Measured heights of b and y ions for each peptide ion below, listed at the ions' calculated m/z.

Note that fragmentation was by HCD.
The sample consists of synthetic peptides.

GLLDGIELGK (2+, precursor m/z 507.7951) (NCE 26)
147.113 [1] "y1"
171.113 [34] "b2"
204.134 [9] "y2"
284.197 [12] "b3"
317.218 [9] "y3"
399.224 [6] "b4"
422.742 [25] "y8^2"
446.261 [11] "y4"
456.245 [2] "b5"
479.284 [2] "y9^2"
559.345 [4] "y5"
569.329 [1] "b6"
616.366 [46] "y6"
698.372 [2] "b7"
731.393 [100] "y7"
844.477 [83] "y8"

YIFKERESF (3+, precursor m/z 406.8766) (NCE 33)
166.086 [28] "y1"
253.118 [6] "y2"
277.155 [5] "b2"
398.203 [37] "y6^2"
471.738 [44] "y7^2"
528.280 [7] "y8^2"
538.262 [21] "y4"
667.305 [100] "y5"
795.400 [97] "y6"
942.468 [40] "y7"

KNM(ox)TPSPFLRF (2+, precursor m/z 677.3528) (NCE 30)
166.086 [6] "y1"
243.145 [9] "b2"
322.187 [6] "y2"
390.181 [7] "b3"
432.242 [3] "y7^2"
435.271 [2] "y3"
491.228 [8] "b4"
594.813 [12] "b10^2"
613.305 [6] "y10^2"
675.313 [2] "b6"
679.393 [13] "y5"
766.425 [6] "y6"
863.477 [100] "y7"
919.434 [3] "b8"
964.525 [30] "y8"
1032.518 [2] "b9"
1111.560 [19] "y9"
1225.603 [22] "y10"

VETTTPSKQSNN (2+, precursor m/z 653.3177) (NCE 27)
133.061 [22] "y1"
229.118 [35] "b2"
247.104 [9] "y2"
330.166 [11] "b3"
334.136 [8] "y3"
387.691 [6] "y7^2"
532.261 [12] "b5"
587.291 [9] "b11^2"
774.374 [100] "y7"
875.422 [24] "y8"
976.469 [14] "y9"
1059.532 [9] "b10"
1077.517 [21] "y10"

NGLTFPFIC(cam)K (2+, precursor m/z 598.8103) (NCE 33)
147.113 [6] "y1"
172.072 [52] "b2"
285.156 [44] "b3"
307.143 [44] "y2"
332.678 [6] "y5^2"
386.203 [8] "b4"
406.212 [2] "y6^2"
420.228 [21] "y3"
533.272 [1] "b5"
567.296 [9] "y4"
664.349 [100] "y5"
811.417 [30] "y6"
912.465 [45] "y7"
1025.549 [4] "y8"
1082.570 [3] "y9"

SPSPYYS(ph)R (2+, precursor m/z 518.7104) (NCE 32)
175.119 [18] "y1"
185.092 [100] "b2"
272.124 [32] "b3"
369.177 [19] "b4"
383.152 [5] "y5^2"
765.297 [22] "y5"

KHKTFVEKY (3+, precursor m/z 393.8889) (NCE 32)
182.081 [80] "y1"
266.161 [100] "b2"
310.176 [88] "y2"
435.745 [28] "b7^2"
439.219 [40] "y3"
526.282 [40] "y8^2"
538.287 [40] "y4"
685.356 [16] "y5"
741.441 [16] "b6"
914.498 [20] "y7"

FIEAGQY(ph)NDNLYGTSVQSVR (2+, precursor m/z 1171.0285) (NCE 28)
175.119 [19] "y1"
261.160 [19] "b2"
274.187 [4] "y2"
361.219 [38] "y3"
390.202 [20] "b3"
461.239 [5] "b4"
489.278 [37] "y4"
518.261 [4] "b5"
588.346 [13] "y5"
646.320 [7] "b6"
675.378 [38] "y6"
776.426 [18] "y7"
833.448 [100] "y8"
889.349 [4] "b7"
940.912 [4] "y16^2"
976.431 [6] "y17^2"
996.511 [82] "y9"
1109.595 [25] "y10"
1223.638 [24] "y11"
1232.462 [6] "b10"
1338.665 [17] "y12"
1345.546 [10] "b11"
1452.708 [18] "y13"
1695.737 [6] "y14"
1880.818 [19] "y16"